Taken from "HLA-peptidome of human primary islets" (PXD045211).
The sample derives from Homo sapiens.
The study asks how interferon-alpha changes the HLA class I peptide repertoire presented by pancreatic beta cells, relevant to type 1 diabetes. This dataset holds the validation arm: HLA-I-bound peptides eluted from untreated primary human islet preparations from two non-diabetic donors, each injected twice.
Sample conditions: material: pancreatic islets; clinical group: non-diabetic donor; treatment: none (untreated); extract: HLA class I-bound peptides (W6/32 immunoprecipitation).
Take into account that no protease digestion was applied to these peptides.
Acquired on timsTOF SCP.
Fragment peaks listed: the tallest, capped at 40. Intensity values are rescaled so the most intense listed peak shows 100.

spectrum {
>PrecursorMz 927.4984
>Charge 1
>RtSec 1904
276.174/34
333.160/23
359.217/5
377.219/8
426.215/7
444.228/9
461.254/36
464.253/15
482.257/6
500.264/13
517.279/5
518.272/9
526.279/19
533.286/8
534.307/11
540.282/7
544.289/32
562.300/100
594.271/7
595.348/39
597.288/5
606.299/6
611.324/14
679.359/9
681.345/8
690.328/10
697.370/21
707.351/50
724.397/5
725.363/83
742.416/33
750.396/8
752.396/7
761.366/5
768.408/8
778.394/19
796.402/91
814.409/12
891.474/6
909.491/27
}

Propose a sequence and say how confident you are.
GQFKTYAI
Confidence in the match: very strong

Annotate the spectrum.
int FK at 276.17 | b(3) at 333.16 | int FKT at 377.22 | b(4)-NH3 at 444.23 | b(4) at 461.25 | int KTYA at 464.25 | a(5) at 534.31 | int FKTY at 540.28 | b(5)-H2O at 544.29 | b(5) at 562.30 | y(5) at 595.35 | a(6) at 697.37 | b(6)-H2O at 707.35 | b(6) at 725.36 | y(6) at 742.42 | a(7) at 768.41 | b(7)-H2O at 778.39 | b(7) at 796.40 | parent-H2O at 909.49

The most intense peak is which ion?
It is b(5) at m/z 562.300: the first 5 residues (GQFKT), charge 1+.

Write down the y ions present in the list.
y5 and y6.

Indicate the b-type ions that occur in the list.
b3, b4, b5, b6 and b7.

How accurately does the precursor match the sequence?
The m/z should be 927.4934 in theory, so the error is +5.3 ppm.